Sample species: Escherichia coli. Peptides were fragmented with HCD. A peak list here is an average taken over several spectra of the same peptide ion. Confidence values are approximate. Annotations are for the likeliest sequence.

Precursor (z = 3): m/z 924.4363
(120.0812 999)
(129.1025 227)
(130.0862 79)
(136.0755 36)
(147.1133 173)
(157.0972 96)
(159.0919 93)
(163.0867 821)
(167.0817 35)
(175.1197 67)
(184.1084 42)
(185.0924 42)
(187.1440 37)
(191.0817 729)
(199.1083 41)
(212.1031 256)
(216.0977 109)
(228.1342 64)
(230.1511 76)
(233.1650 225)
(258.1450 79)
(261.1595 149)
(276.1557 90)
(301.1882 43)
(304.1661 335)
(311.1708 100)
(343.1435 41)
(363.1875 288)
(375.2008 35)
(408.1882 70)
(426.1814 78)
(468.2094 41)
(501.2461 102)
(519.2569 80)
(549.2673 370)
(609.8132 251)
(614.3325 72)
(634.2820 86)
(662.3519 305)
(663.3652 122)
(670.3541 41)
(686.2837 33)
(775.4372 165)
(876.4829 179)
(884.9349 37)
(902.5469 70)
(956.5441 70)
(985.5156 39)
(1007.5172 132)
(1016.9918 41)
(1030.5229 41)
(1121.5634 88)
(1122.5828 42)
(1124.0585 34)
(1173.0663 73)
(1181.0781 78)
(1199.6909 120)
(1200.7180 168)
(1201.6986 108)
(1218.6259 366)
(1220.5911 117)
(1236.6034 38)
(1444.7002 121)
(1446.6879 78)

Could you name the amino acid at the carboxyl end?
Lysine [K].

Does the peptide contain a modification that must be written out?
Yes; oxidation on M8 and malonylation on S11.

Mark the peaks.
147.11 is y1 | 276.16 is y2 | 363.19 is y3 | 549.27 is y4 | 662.35 is y5 | 775.44 is y6 | 876.48 is y7 | 1007.52 is y8 | 1121.56 is y9 | 1218.63 is y10 | 609.81 is y10²⁺ | 1444.70 is y12 | 261.16 is b2 | 375.20 is b3 | 129.10 is y1-H2O | 130.09 is y1-NH3 | 258.15 is y2-H2O | 233.17 is a2 | 184.11 is int(PN-CO) | 212.10 is int(PN) | 216.10 is int(NT) | 228.13 is int(LN) | 343.14 is int(PNM) | 670.35 is int(PNMTIL) | 120.08 is immonium F | 136.08 is immonium Y | 159.09 is immonium W | 663.37 is y5+i | 1122.58 is y9+i

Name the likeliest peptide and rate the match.
FLNTLYTM[+15.9949]GPS[+86.0004]PEPNMTILWSEK
Confidence: 0.95